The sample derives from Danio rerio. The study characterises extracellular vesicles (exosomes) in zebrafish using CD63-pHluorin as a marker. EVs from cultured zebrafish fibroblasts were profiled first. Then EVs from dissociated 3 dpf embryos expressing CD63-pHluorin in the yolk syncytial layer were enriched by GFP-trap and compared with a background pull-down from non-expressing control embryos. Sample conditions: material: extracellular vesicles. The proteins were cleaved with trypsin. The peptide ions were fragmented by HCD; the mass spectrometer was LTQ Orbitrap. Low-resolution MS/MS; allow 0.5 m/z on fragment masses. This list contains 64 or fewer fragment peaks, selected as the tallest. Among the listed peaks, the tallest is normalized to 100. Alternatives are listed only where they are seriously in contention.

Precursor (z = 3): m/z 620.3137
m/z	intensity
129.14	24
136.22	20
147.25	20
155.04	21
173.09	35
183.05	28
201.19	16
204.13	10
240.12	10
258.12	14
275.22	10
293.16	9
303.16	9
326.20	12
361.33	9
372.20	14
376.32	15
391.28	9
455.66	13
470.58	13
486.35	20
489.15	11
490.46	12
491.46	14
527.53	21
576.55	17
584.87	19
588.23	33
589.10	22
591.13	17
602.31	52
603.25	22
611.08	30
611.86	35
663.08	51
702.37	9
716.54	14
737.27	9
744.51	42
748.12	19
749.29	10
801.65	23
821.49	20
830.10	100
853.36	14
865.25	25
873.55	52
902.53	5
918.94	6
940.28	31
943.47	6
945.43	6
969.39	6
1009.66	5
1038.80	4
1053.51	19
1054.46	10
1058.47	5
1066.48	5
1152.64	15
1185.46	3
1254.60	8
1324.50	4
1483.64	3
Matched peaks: 136.22: imm(Y); 147.25: y1+; 173.09: a2+; 183.05: b2-H2O+; 201.19: b2+; 240.12: b3-H2O+; 258.12: b3+ or y2-NH3+; 275.22: y2+; 372.20: b4+; 376.32: y3+; 470.58: y8++; 527.53: y9++; 588.23: b6-H2O+; 602.31: y5+; 603.25: y5+ 13C; 663.08: y12++; 716.54: y6+; 744.51: y13++; 801.65: y14++; 830.10: y15++; 853.36: y7+; 873.55: y16++; 902.53: b9-NH3+; 940.28: y8+; 1053.51: y9+; 1054.46: y9+ 13C; 1152.64: y10+; 1324.50: y12+; 1483.64: b14+
Ranking:
#1 (ac)-ASGNYATVISHNPETKK, probability 0.85
#2 anything else, probability 0.15
PTMs: acetylation on the N-terminus | Calculated monoisotopic mass: 1857.9221 Da | Precursor error: -1.5 ppm | Cleavages seen: 14 of 16 | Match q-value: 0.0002 | From protein: Large ribosomal subunit protein uL2 (rpl8, Q6P0V6) | Protein positions: 129-145 | Organism: Danio rerio